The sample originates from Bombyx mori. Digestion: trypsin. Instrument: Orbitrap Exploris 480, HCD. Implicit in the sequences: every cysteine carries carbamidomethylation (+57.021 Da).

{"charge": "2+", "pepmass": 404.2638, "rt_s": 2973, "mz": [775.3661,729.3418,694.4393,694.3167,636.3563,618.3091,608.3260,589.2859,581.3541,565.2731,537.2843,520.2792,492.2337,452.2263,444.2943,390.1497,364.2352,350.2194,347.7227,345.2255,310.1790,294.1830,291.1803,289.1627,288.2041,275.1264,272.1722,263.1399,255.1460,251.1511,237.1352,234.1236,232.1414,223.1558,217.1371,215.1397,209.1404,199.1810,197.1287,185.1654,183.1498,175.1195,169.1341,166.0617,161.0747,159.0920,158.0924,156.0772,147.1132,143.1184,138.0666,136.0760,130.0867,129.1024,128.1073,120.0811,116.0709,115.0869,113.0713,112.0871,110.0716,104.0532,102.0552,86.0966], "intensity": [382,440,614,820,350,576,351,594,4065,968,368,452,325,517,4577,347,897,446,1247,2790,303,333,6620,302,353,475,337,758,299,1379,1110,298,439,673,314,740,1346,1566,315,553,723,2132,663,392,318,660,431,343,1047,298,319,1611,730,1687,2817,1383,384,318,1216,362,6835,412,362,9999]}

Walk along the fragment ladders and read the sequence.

For the precursor at m/z 404.2638 in charge state 2+, the neutral mass is 806.513 Da.

Reading the y ions from the C-terminus, with water plus a proton (19.018) as the start:
y1 175.1195: +156.1017 = R
y2 232.1414: +57.0219 = G
y3 345.2255: +113.0841 = L/I
y4 444.2943: +99.0688 = V
y5 581.3541: +137.0598 = H
y6 694.4393: +113.0852 = L/I
Intact peptide (MH+) less the final y ion: 113.08 = L/I

Assigned peptide ILHVLGR, theoretical mass 806.513 Da. The mass differences alone cannot distinguish L from I.

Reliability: high, 99%
Labelled peaks: 86.0966 Imm-L/I, 110.0716 Imm-H, 112.0871 Imm-R-NH3, 158.0924 y1-NH3, 175.1195 y1, 199.1810 a2, 209.1404 int(HV-CO), 223.1558 int(LH-CO), 232.1414 y2, 237.1352 int(HV), 251.1511 int(LH), 291.1803 y5^2, 345.2255 y3, 347.7227 y6^2, 350.2194 int(LHV), 364.2352 b3, 444.2943 y4, 581.3541 y5, 694.4393 y6